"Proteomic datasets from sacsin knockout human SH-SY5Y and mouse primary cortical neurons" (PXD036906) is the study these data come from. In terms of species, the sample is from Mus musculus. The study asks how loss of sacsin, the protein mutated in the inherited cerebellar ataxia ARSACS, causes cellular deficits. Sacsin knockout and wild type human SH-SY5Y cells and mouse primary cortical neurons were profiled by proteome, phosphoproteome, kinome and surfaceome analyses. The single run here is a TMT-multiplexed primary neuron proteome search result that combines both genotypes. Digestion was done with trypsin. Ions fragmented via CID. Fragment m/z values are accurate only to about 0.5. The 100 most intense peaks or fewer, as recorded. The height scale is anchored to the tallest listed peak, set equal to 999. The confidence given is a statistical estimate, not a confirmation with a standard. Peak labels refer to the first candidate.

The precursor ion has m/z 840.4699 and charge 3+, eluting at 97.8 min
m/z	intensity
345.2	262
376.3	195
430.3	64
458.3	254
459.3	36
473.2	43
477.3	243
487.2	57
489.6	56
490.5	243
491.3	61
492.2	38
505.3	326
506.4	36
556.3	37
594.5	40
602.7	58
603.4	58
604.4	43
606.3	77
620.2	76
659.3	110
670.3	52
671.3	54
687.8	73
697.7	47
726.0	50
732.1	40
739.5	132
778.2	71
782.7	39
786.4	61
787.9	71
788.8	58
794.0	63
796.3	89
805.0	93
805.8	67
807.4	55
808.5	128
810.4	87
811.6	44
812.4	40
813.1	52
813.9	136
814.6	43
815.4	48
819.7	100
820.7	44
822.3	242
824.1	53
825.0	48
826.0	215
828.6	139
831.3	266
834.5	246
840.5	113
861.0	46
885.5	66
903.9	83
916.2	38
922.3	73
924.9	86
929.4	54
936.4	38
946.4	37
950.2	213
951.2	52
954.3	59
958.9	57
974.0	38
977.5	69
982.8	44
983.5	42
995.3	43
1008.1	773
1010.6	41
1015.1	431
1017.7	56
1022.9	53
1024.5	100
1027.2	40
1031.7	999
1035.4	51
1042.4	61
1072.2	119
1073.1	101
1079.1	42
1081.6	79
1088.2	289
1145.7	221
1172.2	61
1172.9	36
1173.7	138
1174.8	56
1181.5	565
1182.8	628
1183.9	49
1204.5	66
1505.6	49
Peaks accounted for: 376.3 -> y1 | 505.3 -> y2 | 620.2 -> y3 | 977.5 -> y4 | 739.5 -> y8^2 | 796.3 -> y9^2 | 903.9 -> y11^2 | 1031.7 -> y14^2 | 1088.2 -> y15^2 | 345.2 -> b1 | 458.3 -> b2 | 929.4 -> b7 | 1008.1 -> b14^2 | 1024.5 -> b8-H2O | 430.3 -> a2 | 834.5 -> prec-H2O^3 | 459.3 -> b2 isotope | 506.4 -> y2 isotope
Possible peptides: {"(tmt)-DLPGTESIC(cam)LNIK(tmt)DEK(tmt)": 0.99}
Error: -1.7 ppm
Share of listed intensity explained: 35%
Protein match: PNMA family member 8B (Pnma8b, G3X9N3)
Position in protein: 266-281
Protein's organism: Mus musculus
Neutral mass: 2518.388 Da
Stretches of unproven order: P3-T5, E6-S7, C9-I12